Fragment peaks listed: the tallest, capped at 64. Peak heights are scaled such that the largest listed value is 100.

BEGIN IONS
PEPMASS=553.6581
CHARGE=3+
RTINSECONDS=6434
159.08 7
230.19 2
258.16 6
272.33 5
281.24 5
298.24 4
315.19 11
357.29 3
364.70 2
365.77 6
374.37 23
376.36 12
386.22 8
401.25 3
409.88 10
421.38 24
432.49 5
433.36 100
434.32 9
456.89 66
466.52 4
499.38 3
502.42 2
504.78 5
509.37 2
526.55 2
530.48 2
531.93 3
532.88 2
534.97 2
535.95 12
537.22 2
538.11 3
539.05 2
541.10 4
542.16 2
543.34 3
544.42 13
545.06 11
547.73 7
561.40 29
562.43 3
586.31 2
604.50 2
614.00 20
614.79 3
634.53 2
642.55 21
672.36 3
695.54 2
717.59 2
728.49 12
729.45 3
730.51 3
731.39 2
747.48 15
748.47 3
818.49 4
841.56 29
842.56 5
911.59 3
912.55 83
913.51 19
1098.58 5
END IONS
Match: [+229.1629]-QLDAAIAWQGK[+229.1629], probability 0.99
Modified residues: a TMT 6/10/11-plex tag on the N-terminus and a TMT 6/10/11-plex tag on K11; Chemical formula: C70[13C]8H125N17[15N]2O20; Calculated mass: 1657.9557 Da; Mass error: -2.0 ppm; Matched intensity: 78%; Bond coverage: 7 of 10; Protein: Protein misato homolog 1 (MSTO1, Q9BUK6); Precursor neutral mass: 1657.952 Da; Residues the ladder does not order: Q1-D3
Annotation: 433.36 is y2; 912.55 is b7; 456.89 is b7 2+; 561.40 is y3; 841.56 is b6; 421.38 is b6 2+; 374.37 is y4 2+; 642.55 is b10 2+ or y10-H2O 2+; 614.00 is b9 2+; 913.51 is b7 iso1; 747.48 is y4; 544.42 is y3-NH3; 376.36 is y1; 728.49 is b5; 409.88 is y5 2+; 434.32 is y2 iso1; 159.08 is imm W; 842.56 is b6 iso1; 281.24 is y3 2+; 1098.58 is b8; 818.49 is y5; 466.52 is y6 2+; 562.43 is y3 iso1; 730.51 is y4-NH3; 748.47 is y4 iso1; 586.31 is b3

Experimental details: Origin (species): Homo sapiens. Proteins were digested with trypsin. Peptides were fragmented with CID and the spectra were recorded on Orbitrap Fusion Lumos. MS2 resolution: low (0.5 m/z tolerance).